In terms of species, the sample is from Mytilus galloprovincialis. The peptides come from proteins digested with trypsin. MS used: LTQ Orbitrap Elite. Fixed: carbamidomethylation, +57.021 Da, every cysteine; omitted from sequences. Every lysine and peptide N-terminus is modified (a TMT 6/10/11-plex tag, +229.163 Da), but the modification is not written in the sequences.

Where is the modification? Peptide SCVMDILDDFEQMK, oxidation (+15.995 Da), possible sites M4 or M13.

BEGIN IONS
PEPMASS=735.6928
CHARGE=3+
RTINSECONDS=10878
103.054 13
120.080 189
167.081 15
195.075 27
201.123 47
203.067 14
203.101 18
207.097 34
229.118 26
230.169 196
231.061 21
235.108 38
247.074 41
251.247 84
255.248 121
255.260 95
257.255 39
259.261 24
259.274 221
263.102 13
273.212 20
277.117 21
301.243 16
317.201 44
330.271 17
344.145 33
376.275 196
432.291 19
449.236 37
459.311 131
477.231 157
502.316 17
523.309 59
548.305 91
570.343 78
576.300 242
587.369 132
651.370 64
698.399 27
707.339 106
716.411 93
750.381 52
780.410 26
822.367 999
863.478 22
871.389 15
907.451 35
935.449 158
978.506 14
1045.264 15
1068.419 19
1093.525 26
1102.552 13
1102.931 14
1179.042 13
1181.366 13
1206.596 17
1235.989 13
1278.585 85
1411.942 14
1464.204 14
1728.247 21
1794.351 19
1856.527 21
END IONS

SCVMDILDDFEQM(+15.99)K, with M13 as the site. Evidence: b4 at 707.339, b5 at 822.367 and b6 at 935.449. Fits M13. Does not fit M4.

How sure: very high
Annotated peaks: b5 822.367; b3 576.300; y1 376.275; whole tag 230.169; Imm-F 120.080; b6 935.449; b2 477.231; y3-CH4SO 587.369; y2-CH4SO 459.311; b4 707.339; y4-CH4SO 716.411; a3 548.305; b9 1278.585; y3 651.370; y2 523.309; int DI-CO 201.123; b1 317.201; int MD 247.074; int DF-CO 235.108; a2 449.236; a6 907.451; int LDD 344.145; int DI 229.118; y7-CH4SO 1093.525; y4 780.410; y5-CH4SO 863.478; int FE 277.117; int DD 231.061; y6-CH4SO 978.506; int DD-CO 203.067; int DF 263.102